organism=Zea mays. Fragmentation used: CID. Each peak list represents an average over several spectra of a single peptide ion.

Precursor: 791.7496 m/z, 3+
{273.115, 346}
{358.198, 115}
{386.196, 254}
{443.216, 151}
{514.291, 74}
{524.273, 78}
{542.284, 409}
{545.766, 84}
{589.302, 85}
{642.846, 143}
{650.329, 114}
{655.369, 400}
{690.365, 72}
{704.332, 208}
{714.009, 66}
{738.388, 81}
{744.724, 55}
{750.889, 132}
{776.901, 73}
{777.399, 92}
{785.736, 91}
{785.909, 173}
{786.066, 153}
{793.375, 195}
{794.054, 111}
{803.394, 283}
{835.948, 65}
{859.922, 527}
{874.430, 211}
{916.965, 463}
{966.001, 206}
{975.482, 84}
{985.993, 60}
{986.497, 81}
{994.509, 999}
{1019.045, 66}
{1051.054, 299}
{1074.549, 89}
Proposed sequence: SGQIGVLPNHAPINTAVDM[Oxidation]GPLR
P(correct): 99%
Runners-up: none
PTMs: oxidation on M19; Formula: C102H169N31O32S; Calculated mass: 2372.2271 Da; Intensity explained: 81%; Taxon: Zea mays; Order not shown by the fragments: S1-Q3, P8-A11, P12-I13, M19-R23
Peak assignments: 273.115 = b3; 358.198 = a4; 386.196 = b4; 443.216 = b5; 514.291 = a6; 524.273 = b6-H2O; 542.284 = b6; 589.302 = y5; 642.846 = b13++; 650.329 = y12++; 655.369 = b7; 704.332 = y6; 776.901 = b16-H2O++; 777.399 = b16-NH3++; 785.736 = precursor-H2O+++; 785.909 = b16++; 786.066 = precursor-NH3+++; 803.394 = y7; 859.922 = y16++; 874.430 = y8; 966.001 = y18++; 975.482 = y9; 986.497 = b10-NH3; 994.509 = y19++; 1019.045 = y20-CH4SO++; 1051.054 = y20++; 1074.549 = b11